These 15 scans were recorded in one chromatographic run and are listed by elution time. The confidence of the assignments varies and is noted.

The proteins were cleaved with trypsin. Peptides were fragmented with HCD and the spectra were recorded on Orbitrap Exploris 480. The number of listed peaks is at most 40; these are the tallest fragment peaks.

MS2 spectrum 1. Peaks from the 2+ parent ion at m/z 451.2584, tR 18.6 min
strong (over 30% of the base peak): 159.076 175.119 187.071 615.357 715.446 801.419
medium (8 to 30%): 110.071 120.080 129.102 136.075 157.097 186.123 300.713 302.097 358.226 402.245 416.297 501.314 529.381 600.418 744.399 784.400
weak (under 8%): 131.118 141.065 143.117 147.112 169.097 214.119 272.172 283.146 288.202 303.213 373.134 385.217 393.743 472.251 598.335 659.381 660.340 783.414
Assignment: DADALIKR
Certainty: near certain, 99%
Formula: C38H68N12O13
Matched peaks:
175.12 → y1+ +R
303.21 → y2+ +K
416.30 → y3+ +I
529.38 → y4+ +L
600.42 → y5+ +A
300.71 → y5++
715.45 → y6+ +D
358.23 → y6++
393.74 → y7++ +A
187.07 → b2+ +DA
302.10 → b3+ +D
373.13 → b4+ +A
159.08 → a2+
Probably co-isolated: VGENVNIR/2 at m/z 450.75, with b2+ 157.10, y2+ 288.20, y3+ 402.25, y4+ 501.31, y5+ 615.36, y6+ 744.40, y7+ 801.42

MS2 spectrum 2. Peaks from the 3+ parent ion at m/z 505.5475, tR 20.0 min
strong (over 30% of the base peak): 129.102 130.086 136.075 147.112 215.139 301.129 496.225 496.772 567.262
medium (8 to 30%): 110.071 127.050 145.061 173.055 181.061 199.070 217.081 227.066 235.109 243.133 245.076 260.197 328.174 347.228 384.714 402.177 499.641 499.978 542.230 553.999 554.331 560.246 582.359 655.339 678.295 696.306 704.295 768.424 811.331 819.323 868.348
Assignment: YHTSASGDEAC(+45.99)SLK
Certainty: near certain, 99%
Formula: C61H95N17O24S2
Matched peaks:
147.11 → y1+ +K
260.20 → y2+ +L
347.23 → y3+ +S
496.23 → y4+ +C(+45.99)
567.26 → y5+ +A
696.31 → y6+ +E
811.33 → y7+ +D
868.35 → y8+ +G
301.13 → b2+ +YH
402.18 → b3+ +T
560.25 → b5+ +SA
704.30 → b7+ +SG
819.32 → b8+ +D
129.10 → y1-H2O+
130.09 → y1-NH3+
678.30 → y6-H2O+
542.23 → b5-H2O+
127.05 → internal-SG-H2O
145.06 → internal-SG
173.06 → internal-GD
217.08 → internal-DE-CO
227.07 → internal-DE-H2O
245.08 → internal-DE
110.07 → immonium H
136.08 → immonium Y

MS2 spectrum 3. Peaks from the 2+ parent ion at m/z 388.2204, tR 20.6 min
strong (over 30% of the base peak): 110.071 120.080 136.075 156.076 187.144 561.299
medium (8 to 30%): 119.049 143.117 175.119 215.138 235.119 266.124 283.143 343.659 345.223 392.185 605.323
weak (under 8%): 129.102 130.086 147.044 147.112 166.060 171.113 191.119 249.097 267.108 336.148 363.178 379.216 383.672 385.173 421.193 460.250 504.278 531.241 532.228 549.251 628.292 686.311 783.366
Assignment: TLTDLGR
Certainty: likely, 65%
Also possible: other - long shot, 35%
Matched peaks:
175.12 → y1+ +R
345.22 → y3+ +LG
460.25 → y4+ +D
561.30 → y5+ +T
215.14 → b2+ +TL
187.14 → a2+
379.22 → precursor-H2O++

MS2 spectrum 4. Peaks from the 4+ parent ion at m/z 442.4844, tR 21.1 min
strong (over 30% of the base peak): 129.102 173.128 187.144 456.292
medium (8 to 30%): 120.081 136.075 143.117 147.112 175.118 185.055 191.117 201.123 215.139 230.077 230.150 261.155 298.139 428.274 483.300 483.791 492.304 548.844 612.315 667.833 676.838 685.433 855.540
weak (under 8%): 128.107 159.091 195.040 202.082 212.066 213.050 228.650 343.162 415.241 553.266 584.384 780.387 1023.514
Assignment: SITIETVDKDKFENK
Certainty: near certain, 99%
Formula: C77H127N19O28
Matched peaks:
147.11 → y1+ +K
261.16 → y2+ +N
780.39 → y6+
1023.51 → y8+ +DK
612.32 → y10++ +TV
676.84 → y11++ +E
201.12 → b2+ +SI
129.10 → y1-H2O+
667.83 → y11-H2O++
173.13 → a2+
120.08 → immonium F

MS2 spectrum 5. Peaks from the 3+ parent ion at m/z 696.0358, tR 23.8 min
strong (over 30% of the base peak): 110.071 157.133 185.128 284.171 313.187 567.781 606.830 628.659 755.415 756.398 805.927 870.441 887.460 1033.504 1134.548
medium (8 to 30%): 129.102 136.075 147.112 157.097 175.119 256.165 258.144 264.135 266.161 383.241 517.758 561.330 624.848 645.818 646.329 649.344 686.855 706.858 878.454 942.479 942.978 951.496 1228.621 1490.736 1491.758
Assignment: ALQYVVDNDRDSLTIVHK
Certainty: near certain, 99%
Formula: C91H148N26O30
Matched peaks:
147.11 → y1+ +K
284.17 → y2+ +H
383.24 → y3+ +V
649.34 → y11++
706.86 → y12++ +D
756.40 → y13++ +V
805.93 → y14++ +V
887.46 → y15++ +Y
951.50 → y16++ +Q
185.13 → b2+ +AL
313.19 → b3+ +Q
129.10 → y1-H2O+
266.16 → y2-H2O+
878.45 → y15-H2O++
942.48 → y16-H2O++
942.98 → y16-NH3++
157.13 → a2+
110.07 → immonium H
136.08 → immonium Y

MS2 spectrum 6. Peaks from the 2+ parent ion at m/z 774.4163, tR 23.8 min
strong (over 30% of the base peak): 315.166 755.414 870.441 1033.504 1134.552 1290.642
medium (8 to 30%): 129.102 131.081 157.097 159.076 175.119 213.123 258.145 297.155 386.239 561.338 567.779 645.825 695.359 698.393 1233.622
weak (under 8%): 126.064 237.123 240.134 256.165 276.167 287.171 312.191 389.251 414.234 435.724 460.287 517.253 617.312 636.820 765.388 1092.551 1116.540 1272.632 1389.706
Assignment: GVVSLSSTAAVTEAQK
Certainty: toss-up, 60%
Also possible: other - toss-up, 40%
Matched peaks:
1092.55 → y11+
157.10 → b2+ +GV
256.17 → b3+ +V
258.15 → y2-NH3+
129.10 → a2+

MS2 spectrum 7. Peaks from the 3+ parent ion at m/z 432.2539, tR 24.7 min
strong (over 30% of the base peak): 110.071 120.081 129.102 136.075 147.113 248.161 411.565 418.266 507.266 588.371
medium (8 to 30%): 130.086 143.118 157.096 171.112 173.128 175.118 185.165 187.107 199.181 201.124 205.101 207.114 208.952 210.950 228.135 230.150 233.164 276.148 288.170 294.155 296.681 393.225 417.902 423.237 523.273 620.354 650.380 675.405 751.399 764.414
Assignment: GVHVNLSGIGLTK
Certainty: near certain, 99%
Formula: C57H99N17O17
Matched peaks:
147.11 → y1+ +K
248.16 → y2+ +T
418.27 → y4+ +GL
588.37 → y6+ +GI
675.41 → y7+ +S
157.10 → b2+ +GV
294.16 → b3+ +H
393.23 → b4+ +V
507.27 → b5+ +N
620.35 → b6+ +L
764.41 → b8+ +SG
130.09 → y1-NH3+
230.15 → y2-H2O+
201.12 → y4-NH3++
276.15 → b3-H2O+
129.10 → a2+
143.12 → internal-GI-CO
171.11 → internal-GI
228.14 → internal-NL
110.07 → immonium H

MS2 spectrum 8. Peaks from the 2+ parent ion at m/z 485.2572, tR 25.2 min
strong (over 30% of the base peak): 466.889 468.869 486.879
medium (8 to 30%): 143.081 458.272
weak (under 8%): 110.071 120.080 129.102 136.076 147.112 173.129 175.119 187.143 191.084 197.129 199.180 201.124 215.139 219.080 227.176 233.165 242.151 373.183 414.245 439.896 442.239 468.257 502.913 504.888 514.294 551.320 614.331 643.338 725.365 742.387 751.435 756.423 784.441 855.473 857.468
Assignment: SMSLLQYK
Certainty: very likely, 90%
Formula: C43H72N10O13S
Matched peaks:
147.11 → y1+ +K
551.32 → y4+ +LQY
751.44 → y6+ +SL
219.08 → b2+ +SM
129.10 → y1-H2O+
191.08 → a2+
136.08 → immonium Y

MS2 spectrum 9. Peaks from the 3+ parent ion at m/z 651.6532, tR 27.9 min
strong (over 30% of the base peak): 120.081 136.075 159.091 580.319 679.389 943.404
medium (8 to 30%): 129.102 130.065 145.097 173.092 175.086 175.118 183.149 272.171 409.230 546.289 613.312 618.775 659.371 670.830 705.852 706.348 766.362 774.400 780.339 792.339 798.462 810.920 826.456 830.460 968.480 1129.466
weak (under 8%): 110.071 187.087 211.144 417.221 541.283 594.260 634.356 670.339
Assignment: FDQDC(+45.99)GIGIKPVSLEGTK
Certainty: toss-up, 60%
Also possible: other - toss-up, 40%
Matched peaks:
830.46 → y8+
129.10 → y1-H2O+
120.08 → immonium F

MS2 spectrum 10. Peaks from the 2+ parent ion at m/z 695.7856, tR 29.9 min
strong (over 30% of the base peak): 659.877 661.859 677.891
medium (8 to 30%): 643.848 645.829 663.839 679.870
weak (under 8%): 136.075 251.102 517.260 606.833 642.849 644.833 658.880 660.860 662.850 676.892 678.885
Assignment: DYEC(+45.99)VAFPGTDK
Certainty: toss-up, 60%
Also possible: other - toss-up, 40%
Matched peaks:
517.26 → y5+
251.10 → a2+
136.08 → immonium Y

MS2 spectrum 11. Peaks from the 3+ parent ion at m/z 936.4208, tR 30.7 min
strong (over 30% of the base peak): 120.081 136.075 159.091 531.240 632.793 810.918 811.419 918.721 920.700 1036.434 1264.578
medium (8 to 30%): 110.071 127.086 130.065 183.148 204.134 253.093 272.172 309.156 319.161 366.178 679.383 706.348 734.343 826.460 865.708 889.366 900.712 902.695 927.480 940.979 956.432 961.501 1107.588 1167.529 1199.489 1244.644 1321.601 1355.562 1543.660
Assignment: DHLSSFSDFYSSLGPPNPDNVPDDGK
Certainty: very likely, 90%
Formula: C123H175N31O45
Matched peaks:
204.13 → y2+ +GK
319.16 → y3+ +D
531.24 → y5+ +PD
956.43 → y9+
1167.53 → y11+ +PN
1264.58 → y12+ +P
632.79 → y12++
1321.60 → y13+ +G
253.09 → b2+ +DH
366.18 → b3+ +L
889.37 → b8+
1036.43 → b9+ +F
1199.49 → b10+ +Y
1543.66 → b14+
1355.56 → b12-H2O+
309.16 → internal-PPN
110.07 → immonium H
120.08 → immonium F
136.08 → immonium Y

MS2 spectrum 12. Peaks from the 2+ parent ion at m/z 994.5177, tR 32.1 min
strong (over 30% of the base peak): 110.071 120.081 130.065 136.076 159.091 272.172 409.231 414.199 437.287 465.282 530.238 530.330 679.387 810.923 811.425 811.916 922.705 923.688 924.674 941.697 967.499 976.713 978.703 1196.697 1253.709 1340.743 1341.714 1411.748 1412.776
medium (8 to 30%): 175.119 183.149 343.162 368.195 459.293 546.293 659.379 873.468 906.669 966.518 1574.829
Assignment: GGVEAYASGPLIDDIAAIQK
Certainty: very likely, 90%
Formula: C88H142N22O30
Matched peaks:
459.29 → y4+
530.33 → y5+ +A
873.47 → y8+ +DDI
1196.70 → y11+ +PLI
1253.71 → y12+ +G
1340.74 → y13+ +S
343.16 → b4+
414.20 → b5+ +A
136.08 → immonium Y

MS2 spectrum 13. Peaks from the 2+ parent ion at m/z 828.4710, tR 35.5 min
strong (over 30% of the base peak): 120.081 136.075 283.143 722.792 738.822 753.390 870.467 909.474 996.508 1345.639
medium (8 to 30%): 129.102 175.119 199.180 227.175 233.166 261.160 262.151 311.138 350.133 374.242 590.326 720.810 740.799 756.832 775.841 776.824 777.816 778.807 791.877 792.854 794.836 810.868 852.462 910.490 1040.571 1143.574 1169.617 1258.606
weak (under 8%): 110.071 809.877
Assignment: ILFLEGLPNVQDLGK
Certainty: very likely, 90%
Formula: C77H126N18O22
Matched peaks:
870.47 → y8+
1040.57 → y10+ +GL
1169.62 → y11+ +E
227.18 → b2+ +IL
374.24 → b3+ +F
129.10 → y1-H2O+
852.46 → y8-H2O+
199.18 → a2+
120.08 → immonium F

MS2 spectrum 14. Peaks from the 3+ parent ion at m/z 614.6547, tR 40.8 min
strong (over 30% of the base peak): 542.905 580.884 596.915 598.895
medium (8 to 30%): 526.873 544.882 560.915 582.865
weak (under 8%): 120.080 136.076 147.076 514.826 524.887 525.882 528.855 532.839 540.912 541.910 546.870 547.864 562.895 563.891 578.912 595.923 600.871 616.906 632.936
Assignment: SSFFELLDYLVLMHK
Certainty: toss-up, 60%
Also possible: other - toss-up, 40%
Matched peaks:
147.08 → a2+
120.08 → immonium F
136.08 → immonium Y

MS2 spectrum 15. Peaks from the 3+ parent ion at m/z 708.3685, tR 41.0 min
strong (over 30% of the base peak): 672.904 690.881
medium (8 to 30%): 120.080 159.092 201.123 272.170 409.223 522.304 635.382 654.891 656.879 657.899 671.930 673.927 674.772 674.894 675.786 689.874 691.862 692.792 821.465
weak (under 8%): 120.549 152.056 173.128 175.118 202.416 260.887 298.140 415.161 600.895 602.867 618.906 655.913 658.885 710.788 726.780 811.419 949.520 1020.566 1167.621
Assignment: DLSLNNDAIFAQWLLYAR
Certainty: very likely, 90%
Formula: C98H147N25O28
Matched peaks:
175.12 → y1+ +R
409.22 → y3+ +YA
522.30 → y4+ +L
635.38 → y5+ +L
821.47 → y6+ +W
949.52 → y7+ +Q
1020.57 → y8+ +A
1167.62 → y9+ +F
298.14 → b3-H2O+
201.12 → a2+
120.08 → immonium F
159.09 → immonium W